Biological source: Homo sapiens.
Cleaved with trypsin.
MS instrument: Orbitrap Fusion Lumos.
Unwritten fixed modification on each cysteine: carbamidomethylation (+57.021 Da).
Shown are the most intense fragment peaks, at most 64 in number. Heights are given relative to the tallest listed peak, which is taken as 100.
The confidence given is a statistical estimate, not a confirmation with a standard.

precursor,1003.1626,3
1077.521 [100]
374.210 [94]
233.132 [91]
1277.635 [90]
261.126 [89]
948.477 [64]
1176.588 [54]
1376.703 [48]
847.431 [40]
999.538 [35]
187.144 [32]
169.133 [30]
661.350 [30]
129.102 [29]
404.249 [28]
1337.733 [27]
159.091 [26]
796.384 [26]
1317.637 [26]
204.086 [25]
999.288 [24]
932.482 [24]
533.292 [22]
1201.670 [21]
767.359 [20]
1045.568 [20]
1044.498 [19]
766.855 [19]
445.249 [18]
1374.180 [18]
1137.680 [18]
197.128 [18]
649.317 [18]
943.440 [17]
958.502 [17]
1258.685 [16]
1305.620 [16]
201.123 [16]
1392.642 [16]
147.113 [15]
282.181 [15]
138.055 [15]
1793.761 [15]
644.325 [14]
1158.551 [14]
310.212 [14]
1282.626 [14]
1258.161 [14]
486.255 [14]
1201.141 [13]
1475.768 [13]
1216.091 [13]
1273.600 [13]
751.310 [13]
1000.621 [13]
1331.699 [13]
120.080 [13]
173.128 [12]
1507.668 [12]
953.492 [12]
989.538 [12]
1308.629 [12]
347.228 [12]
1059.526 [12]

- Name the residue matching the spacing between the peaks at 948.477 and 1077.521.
  The residue matching the gap of 129.044 is glutamate (E), residue mass 129.043.

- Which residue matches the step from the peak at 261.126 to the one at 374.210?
  Between the peaks lies a gap of 113.084, matching leucine or isoleucine (L/I), for which the residue mass is 113.084.

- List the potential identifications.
  M(ox)LLADQGQSWKEEVVTVETWQEGSLK
Confidence in the match: 0.99

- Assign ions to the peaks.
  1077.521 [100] y9
374.210 [94] b3
233.132 [91] a2
1277.635 [90] y11
261.126 [89] b2
948.477 [64] y8
1176.588 [54] y10
1376.703 [48] y12
847.431 [40] y7
999.538 [35] unknown
187.144 [32] unknown
169.133 [30] unknown
661.350 [30] y6
129.102 [29] y1-H2O
404.249 [28] y4
1337.733 [27] unknown
159.091 [26] Imm-W
796.384 [26] unknown
1317.637 [26] y23²⁺
204.086 [25] unknown
999.288 [24] unknown
932.482 [24] unknown
533.292 [22] y5
1201.670 [21] unknown
767.359 [20] b13²⁺ isotope
1045.568 [20] unknown
1044.498 [19] unknown
766.855 [19] b13²⁺
445.249 [18] b4
1374.180 [18] y24²⁺
1137.680 [18] unknown
197.128 [18] b2-CH4SO
649.317 [18] unknown
943.440 [17] unknown
958.502 [17] unknown
1258.685 [16] unknown
1305.620 [16] unknown
201.123 [16] internal VT
1392.642 [16] unknown
147.113 [15] y1
282.181 [15] unknown
138.055 [15] unknown
1793.761 [15] unknown
644.325 [14] y6-NH3
1158.551 [14] unknown
310.212 [14] b3-CH4SO
1282.626 [14] unknown
1258.161 [14] unknown
486.255 [14] internal KEEV
1201.141 [13] unknown
1475.768 [13] y13
1216.091 [13] y21-NH3²⁺
1273.600 [13] y22-NH3²⁺
751.310 [13] unknown
1000.621 [13] unknown
1331.699 [13] unknown
120.080 [13] unknown
173.128 [12] internal VT-CO
1507.668 [12] unknown
953.492 [12] unknown
989.538 [12] unknown
1308.629 [12] y23-H2O²⁺
347.228 [12] y3
1059.526 [12] unknown

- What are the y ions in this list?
  y1, y3, y4, y5, y6, y7, y8, y9, y10, y11, y12, y13, y23 and y24.

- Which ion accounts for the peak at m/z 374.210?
  m/z 374.210 is due to b3, that is, the first 3 residues (MLL), charge 1+.

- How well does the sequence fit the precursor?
  Theoretical m/z 1003.1621; mass error +0.5 ppm.

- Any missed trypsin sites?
  1, namely after K11.